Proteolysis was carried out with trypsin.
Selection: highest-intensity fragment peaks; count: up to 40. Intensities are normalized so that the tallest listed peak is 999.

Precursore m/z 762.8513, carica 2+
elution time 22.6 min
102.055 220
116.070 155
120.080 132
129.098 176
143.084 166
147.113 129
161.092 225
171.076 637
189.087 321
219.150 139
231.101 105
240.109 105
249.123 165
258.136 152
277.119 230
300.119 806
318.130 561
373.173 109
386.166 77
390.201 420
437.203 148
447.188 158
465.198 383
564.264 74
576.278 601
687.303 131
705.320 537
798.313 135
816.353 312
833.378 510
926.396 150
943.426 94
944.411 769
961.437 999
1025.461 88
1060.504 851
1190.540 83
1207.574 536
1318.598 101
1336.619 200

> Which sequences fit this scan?
STEFVQQEWNEK 99%

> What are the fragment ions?
y7 at 961.44; y8 at 1060.50; b3-H2O at 300.12; y7-NH3 at 944.41; b2-H2O at 171.08; y4 at 576.28; b3 at 318.13; y5 at 705.32; y9 at 1207.57; y6 at 833.38; y3 at 390.20; b4 at 465.20; b2 at 189.09; y6-NH3 at 816.35; internal-EF at 277.12; a2 at 161.09; immonium E at 102.06; y10 at 1336.62; internal-EF-CO at 249.12; b4-H2O at 447.19; a4 at 437.20; immonium F at 120.08; y5-H2O at 687.30; y1 at 147.11; y3-NH3 at 373.17; y10-H2O at 1318.60; y7-H2O at 943.43; y9-NH3 at 1190.54; internal-QQE at 386.17; b5 at 564.26

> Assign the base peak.
Ion y7 is the peak at m/z 961.437: the last 7 residues (QQEWNEK), charge 1+.